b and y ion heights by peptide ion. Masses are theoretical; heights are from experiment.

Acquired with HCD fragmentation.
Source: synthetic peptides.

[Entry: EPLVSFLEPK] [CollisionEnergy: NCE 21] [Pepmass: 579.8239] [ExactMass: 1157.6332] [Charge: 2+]
m/z (Th) | rel. int. | Annotation
244.166 | 33 | y2
340.187 | 1 | b3
373.208 | 13 | y3
410.234 | 3 | y7^2+
439.255 | 3 | b4
466.776 | 13 | y8^2+
486.292 | 8 | y4
515.303 | 4 | y9^2+
633.361 | 21 | y5
720.393 | 100 | y6
819.461 | 16 | y7
915.482 | 2 | b8
932.545 | 8 | y8

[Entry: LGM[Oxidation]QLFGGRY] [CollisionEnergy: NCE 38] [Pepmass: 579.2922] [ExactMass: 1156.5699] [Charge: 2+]
m/z (Th) | rel. int. | Annotation
171.113 | 15 | b2
182.081 | 3 | y1
300.150 | 3 | y5^2+
318.148 | 20 | b3
338.182 | 2 | y2
395.204 | 9 | y3
446.207 | 11 | b4
452.225 | 68 | y4
494.239 | 1 | y8^2+
559.291 | 2 | b5
599.294 | 100 | y5
712.378 | 46 | y6
840.436 | 34 | y7
1044.493 | 5 | y9

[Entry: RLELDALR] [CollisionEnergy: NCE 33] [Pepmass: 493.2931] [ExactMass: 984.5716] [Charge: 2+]
m/z (Th) | rel. int. | Annotation
175.119 | 73 | y1
270.192 | 2 | b2
288.203 | 4 | y2
314.177 | 2 | b5^2+
359.240 | 89 | y3
399.235 | 11 | b3
474.267 | 4 | y4
512.319 | 6 | b4
587.351 | 14 | y5
627.346 | 100 | b5
698.383 | 47 | b6
716.394 | 20 | y6
811.467 | 29 | b7
829.478 | 31 | y7

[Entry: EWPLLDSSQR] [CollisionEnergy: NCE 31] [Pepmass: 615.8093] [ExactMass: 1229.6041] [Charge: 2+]
m/z (Th) | rel. int. | Annotation
175.119 | 4 | y1
303.178 | 1 | y2
316.129 | 11 | b2
390.210 | 3 | y3
413.182 | 2 | b3
458.248 | 75 | y8^2+
477.242 | 30 | y4
551.288 | 2 | y9^2+
592.269 | 44 | y5
705.353 | 69 | y6
818.437 | 29 | y7
915.489 | 100 | y8

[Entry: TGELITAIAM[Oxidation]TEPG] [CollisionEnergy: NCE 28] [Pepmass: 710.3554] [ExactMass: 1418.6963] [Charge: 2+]
m/z (Th) | rel. int. | Annotation
159.076 | 2 | b2
173.092 | 100 | y2
288.119 | 8 | b3
401.203 | 13 | b4
514.287 | 7 | b5
550.218 | 2 | y5
621.255 | 3 | y6
686.372 | 13 | b7
734.339 | 5 | y7
799.456 | 8 | b8
870.493 | 4 | b9
1017.529 | 3 | b10
1118.576 | 3 | b11
1247.619 | 3 | b12

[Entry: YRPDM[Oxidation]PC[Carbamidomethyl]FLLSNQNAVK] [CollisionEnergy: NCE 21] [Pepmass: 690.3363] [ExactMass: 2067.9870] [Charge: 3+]
m/z (Th) | rel. int. | Annotation
147.113 | 12 | y1
320.172 | 8 | b2
431.261 | 4 | y4
437.243 | 12 | y8^2+
468.689 | 15 | b7^2+
493.785 | 8 | y9^2+
542.223 | 54 | b8^2+
559.320 | 4 | y5
598.765 | 100 | b9^2+
655.307 | 65 | b10^2+
673.363 | 19 | y6
679.287 | 15 | b5
695.861 | 19 | y12^2+
698.823 | 15 | b11^2+
760.395 | 81 | y7
873.479 | 65 | y8
875.419 | 12 | y15^2+
876.895 | 4 | b14^2+
912.414 | 8 | b15^2+
936.370 | 4 | b7
961.948 | 12 | b16^2+
986.563 | 23 | y9
1083.439 | 15 | b8
1133.631 | 12 | y10
1196.523 | 12 | b9

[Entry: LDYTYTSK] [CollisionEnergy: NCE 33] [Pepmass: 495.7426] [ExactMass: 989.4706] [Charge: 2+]
m/z (Th) | rel. int. | Annotation
147.113 | 44 | y1
229.118 | 36 | b2
234.145 | 32 | y2
300.155 | 2 | y5^2+
335.193 | 100 | y3
392.182 | 2 | b3
498.256 | 40 | y4
599.304 | 43 | y5
762.367 | 67 | y6
877.394 | 73 | y7

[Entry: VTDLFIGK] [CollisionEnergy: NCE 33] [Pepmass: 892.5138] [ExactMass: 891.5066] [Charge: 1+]
m/z (Th) | rel. int. | Annotation
147.113 | 9 | y1
201.123 | 19 | b2
204.134 | 44 | y2
316.150 | 100 | b3
317.218 | 72 | y3
429.234 | 76 | b4
464.287 | 50 | y4
576.303 | 69 | b5
577.371 | 21 | y5
689.387 | 9 | b6
692.398 | 10 | y6
746.408 | 2 | b7
793.445 | 7 | y7